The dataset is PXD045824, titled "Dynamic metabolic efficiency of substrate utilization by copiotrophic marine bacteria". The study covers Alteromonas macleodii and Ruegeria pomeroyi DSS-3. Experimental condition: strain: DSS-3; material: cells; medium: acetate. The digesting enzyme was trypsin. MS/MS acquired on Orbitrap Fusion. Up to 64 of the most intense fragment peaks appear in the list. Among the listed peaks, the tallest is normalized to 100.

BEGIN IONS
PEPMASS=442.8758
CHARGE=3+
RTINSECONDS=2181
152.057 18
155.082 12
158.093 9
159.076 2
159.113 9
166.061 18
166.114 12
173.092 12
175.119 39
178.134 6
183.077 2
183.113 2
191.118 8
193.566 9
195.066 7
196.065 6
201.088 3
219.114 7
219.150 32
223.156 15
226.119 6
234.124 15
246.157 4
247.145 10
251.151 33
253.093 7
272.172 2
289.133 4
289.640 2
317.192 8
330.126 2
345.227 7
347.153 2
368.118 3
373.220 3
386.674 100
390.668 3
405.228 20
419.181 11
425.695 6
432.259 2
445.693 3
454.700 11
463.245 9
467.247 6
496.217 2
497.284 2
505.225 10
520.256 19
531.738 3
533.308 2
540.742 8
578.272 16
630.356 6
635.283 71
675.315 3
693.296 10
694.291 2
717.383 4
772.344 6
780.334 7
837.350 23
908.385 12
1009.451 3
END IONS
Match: VFATAGSDDKC[+57.0215]R, probability 0.99
Modified residues: carbamidomethylation on C11 | Chemical formula: C54H87N17O20S | Calculated mass: 1325.6034 Da | Bond coverage: 9 of 11 | Source protein: Alcohol dehydrogenase, zinc-containing (SPO0231, Q5LX27) | Residues the ladder does not order: V1-F2, K10-C11
Peak identities: 158.093 (y1-NH3), 175.119 (y1), 219.150 (a2), 247.145 (b2), 289.640 (y4++), 347.153 (y5++), 390.668 (y6++), 419.181 (y7++), 445.693 (y8-H2O++), 454.700 (y8++), 463.245 (y3), 496.217 (y9-H2O++), 505.225 (y9++), 531.738 (y10-H2O++), 540.742 (y10++), 578.272 (y4), 693.296 (y5), 780.334 (y6), 837.350 (y7), 908.385 (y8)
Probable second peptide in the scan: APSPTSVAR [z=2] - 246.157 (y2), 345.227 (y3), 432.259 (y4), 533.308 (y5), 630.356 (y6)